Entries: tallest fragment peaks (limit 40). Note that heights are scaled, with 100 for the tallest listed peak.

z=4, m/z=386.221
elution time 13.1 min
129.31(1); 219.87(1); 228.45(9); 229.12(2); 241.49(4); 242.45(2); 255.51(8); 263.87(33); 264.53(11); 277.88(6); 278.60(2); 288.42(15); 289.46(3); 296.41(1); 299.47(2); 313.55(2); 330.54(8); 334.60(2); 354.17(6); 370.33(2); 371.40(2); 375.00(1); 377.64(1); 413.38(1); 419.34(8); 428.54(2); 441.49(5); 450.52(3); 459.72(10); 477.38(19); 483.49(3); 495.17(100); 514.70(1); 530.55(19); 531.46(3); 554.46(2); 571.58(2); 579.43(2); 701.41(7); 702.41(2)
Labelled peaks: 288.42 -> y2 +IR; 263.87 -> y6^3; 459.72 -> y7^2 +E; 495.17 -> y8^2 +A; 530.55 -> y9^2 +A; 354.17 -> y9^3; 477.38 -> y12^3 +KQL; 483.49 -> b4; 277.88 -> b5^2 +A; 419.34 -> b11^3; 450.52 -> y7-H2O^2
Proposed peptides:
- LKQLAAEQEKDIR, very high
Mods: none
Elemental formula: C66H116N20O22
Calculated mass: 1540.8573 Da
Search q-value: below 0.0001
Taxon: Rattus norvegicus
Order not shown by the fragments: K2-L4, Q8-D11, I12-R13

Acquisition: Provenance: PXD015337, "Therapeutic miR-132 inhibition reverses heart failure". Taxonomy: Rattus norvegicus. Recorded for this sample: material: neonatal rat cardiomyocytes, membrane protein fraction. Cleaved with trypsin. The measurements were made on Orbitrap Fusion Lumos. The fragment scans are low resolution (about ±0.5 m/z).